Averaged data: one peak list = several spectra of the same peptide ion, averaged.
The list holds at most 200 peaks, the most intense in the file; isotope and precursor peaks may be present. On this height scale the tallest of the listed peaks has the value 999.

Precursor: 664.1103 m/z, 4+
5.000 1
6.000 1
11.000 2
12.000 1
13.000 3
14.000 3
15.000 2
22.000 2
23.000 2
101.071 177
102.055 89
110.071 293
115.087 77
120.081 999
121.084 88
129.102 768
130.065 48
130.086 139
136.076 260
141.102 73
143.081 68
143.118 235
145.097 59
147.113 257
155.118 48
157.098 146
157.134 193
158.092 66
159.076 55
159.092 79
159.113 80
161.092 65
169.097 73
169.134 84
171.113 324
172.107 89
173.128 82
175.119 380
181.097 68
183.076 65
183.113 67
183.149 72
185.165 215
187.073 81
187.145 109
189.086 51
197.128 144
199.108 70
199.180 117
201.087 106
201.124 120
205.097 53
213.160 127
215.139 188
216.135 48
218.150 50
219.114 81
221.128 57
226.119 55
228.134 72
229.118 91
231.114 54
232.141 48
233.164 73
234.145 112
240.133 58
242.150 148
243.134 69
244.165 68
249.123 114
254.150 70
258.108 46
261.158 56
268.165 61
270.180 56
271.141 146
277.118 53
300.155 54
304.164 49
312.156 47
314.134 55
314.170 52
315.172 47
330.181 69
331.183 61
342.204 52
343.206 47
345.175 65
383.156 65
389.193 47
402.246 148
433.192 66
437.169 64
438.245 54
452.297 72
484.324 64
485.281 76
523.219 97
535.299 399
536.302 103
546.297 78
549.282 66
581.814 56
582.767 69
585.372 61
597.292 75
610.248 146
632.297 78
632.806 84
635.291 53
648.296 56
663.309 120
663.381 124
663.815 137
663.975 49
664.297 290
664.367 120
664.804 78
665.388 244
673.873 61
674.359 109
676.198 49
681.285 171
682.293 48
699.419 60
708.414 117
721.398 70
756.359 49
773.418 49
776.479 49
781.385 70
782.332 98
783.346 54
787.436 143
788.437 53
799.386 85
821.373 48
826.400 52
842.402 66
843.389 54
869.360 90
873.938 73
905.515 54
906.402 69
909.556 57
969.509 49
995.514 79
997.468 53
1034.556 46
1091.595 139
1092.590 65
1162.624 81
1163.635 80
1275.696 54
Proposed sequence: VAVEPTDSPVIAQALAGEEIKPGPHK (90%)
Formula: C118H193N31O38
Calculated mass: 2652.4123 Da
Protein: Cysteine synthase A (cysK, P0ABK5)
Taxon: Escherichia coli
Order not shown by the fragments: V1-A2, E4-S8, P9-V10, A12-Q13, I20-K21, G23-H25
Labelled peaks:
- y1, 147.113
- y4, 438.245
- y5, 535.299
- y7, 776.479
- y8, 905.515
- y9, 1034.556
- y10, 1091.595
- y10^2+, 546.297
- y11, 1162.624
- y11^2+, 581.814
- y12, 1275.696
- y13^2+, 673.873
- y15^2+, 773.418
- b2, 171.113
- b3, 270.180
- b8, 799.386
- b10, 995.514
- y1-18, 129.102
- y1-17, 130.086
- b8-18, 781.385
- a2, 143.118
- int LAG, 242.150
- int AGE, 258.108
- int AQA, 271.141
- int AVE, 300.155
- int PTD, 314.134
- int PGPH, 389.193
- int PTDSPV, 597.292
- imm(Q), 101.071
- imm(E), 102.055
- imm(H), 110.071
- y5 iso1, 536.302
- y10 iso1, 1092.590
- y11 iso1, 1163.635

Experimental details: The analysed material came from Escherichia coli. Which fragmentation method? HCD.